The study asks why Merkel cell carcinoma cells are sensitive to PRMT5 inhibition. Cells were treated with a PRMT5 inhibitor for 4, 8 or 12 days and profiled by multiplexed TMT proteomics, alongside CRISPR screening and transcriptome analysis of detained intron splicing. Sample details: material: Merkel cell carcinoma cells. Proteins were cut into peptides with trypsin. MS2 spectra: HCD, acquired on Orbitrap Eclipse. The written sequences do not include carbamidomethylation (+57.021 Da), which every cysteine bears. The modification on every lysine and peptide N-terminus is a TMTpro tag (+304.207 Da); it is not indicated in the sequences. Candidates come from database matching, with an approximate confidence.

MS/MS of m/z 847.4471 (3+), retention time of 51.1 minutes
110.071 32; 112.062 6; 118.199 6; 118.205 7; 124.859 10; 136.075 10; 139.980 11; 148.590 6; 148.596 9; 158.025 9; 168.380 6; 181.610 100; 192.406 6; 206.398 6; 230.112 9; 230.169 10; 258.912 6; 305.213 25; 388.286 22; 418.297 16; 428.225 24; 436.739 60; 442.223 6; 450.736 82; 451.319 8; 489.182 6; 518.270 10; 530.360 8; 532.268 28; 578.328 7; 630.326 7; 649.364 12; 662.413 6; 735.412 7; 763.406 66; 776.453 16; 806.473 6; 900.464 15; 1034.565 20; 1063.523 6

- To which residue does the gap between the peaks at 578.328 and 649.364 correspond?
  Gap: 71.036 | Match: alanine (A) | Residue mass: 71.037

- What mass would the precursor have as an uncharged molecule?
  Neutral mass: 2539.319 Da; formula: (m/z − 1.00728) × 3.

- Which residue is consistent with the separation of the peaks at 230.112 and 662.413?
  With a residue mass of 432.302, lysine (K) with a TMTpro tag matches the gap of 432.301.

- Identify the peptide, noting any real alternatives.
  ICANHYITPMMELKPN (very high)

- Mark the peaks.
    110.071 Imm-H
  136.075 Imm-Y
  230.112 y2
  305.213 tag ion
  418.297 b1
  442.223 b5-NH3 2+
  450.736 b5 2+
  489.182 internal PMME
  530.360 internal KP
  532.268 b6 2+
  578.328 b2
  630.326 b8-H2O 2+
  649.364 b3
  662.413 y3
  735.412 a4
  763.406 b4
  806.473 internal MELK
  900.464 b5
  1034.565 internal PMMELK
  1063.523 b6

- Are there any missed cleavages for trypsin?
  No missed sites.

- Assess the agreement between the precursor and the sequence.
  By calculation the m/z is 847.4488, which means an error of -2.0 ppm.